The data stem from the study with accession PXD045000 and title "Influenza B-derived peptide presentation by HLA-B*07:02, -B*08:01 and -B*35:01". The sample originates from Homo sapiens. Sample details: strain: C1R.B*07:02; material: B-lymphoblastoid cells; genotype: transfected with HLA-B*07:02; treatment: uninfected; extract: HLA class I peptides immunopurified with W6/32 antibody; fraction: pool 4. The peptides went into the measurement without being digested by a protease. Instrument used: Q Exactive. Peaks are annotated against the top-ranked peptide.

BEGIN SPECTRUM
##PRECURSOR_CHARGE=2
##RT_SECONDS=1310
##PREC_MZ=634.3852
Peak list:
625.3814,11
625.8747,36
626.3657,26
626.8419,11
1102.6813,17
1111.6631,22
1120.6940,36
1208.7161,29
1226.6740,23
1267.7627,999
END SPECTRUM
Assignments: 1111.6631 [y9], 1102.6813 [b9], 625.3814 [precursor-H2O++], 625.8747 [precursor-NH3++], 1267.7627 [precursor]
Best candidate: RPKRPPLKEF (low)
Precursor neutral mass: 1266.756 Da